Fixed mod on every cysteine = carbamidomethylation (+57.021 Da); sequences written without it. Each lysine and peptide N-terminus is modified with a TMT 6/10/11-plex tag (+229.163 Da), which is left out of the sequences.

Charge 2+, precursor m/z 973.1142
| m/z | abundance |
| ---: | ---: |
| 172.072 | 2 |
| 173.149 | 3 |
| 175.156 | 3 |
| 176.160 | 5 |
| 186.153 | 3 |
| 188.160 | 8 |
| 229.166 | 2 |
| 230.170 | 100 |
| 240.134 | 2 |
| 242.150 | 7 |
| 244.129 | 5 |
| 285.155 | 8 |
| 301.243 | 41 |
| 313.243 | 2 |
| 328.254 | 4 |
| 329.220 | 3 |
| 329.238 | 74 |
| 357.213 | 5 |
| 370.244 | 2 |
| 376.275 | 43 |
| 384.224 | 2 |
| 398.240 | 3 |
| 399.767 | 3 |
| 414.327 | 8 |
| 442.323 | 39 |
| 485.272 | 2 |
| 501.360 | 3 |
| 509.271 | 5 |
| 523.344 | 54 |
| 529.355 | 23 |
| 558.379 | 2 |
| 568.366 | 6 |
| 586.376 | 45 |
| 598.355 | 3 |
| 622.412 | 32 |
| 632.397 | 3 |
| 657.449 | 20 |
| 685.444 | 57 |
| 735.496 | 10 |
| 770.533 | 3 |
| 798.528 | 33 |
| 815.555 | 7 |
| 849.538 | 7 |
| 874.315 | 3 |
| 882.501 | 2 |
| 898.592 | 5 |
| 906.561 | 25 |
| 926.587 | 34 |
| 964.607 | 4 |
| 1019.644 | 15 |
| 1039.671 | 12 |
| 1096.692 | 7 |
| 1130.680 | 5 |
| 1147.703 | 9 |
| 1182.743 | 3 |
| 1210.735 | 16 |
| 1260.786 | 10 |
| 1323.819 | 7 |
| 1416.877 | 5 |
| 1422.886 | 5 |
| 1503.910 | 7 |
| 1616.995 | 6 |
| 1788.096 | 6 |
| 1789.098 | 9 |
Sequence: VISGVLQLGNIVFK
Confidence: 99%
Other possibilities: none close
Chemical formula: C86[13C]8H159N19[15N]2O22
Mass error: -2.0 ppm
Share of listed intensity explained: 91%
Backbone bonds with an ion: 13 of 13
From protein: Myosin-9 (MYH9, P35579)
Residues: 342-355
Protein's organism: Homo sapiens
Order not fixed by the main ion series: none
Fragment annotation: internal-GN 172.072, cleaved tag 230.170, internal-LQ 242.150, internal-SGV 244.129, internal-LGN 285.155, a1 301.243, b1 329.238, internal-ISGV 357.213, y1 376.275, internal-GNIV 384.224, internal-GVLQ 398.240, a2 414.327, b2 442.323, a3 501.360, y2 523.344, b3 529.355, a4 558.379, b4-18 568.366, b4 586.376, y3 622.412, a5 657.449, b5 685.444, y4 735.496, a6 770.533, b6 798.528, y5 849.538, a7 898.592, y6 906.561, b7 926.587, p-17^2 964.607, y7 1019.644, b8 1039.671, b9 1096.692, y8-17 1130.680, y8 1147.703, a10 1182.743, b10 1210.735, y9 1260.786, b11 1323.819, y11 1416.877, b12 1422.886, y12 1503.910, y13 1616.995

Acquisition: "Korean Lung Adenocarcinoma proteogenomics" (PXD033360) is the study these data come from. Origin (species): Homo sapiens. Digestion was done with trypsin. Recorded with HCD fragmentation (instrument: Q Exactive).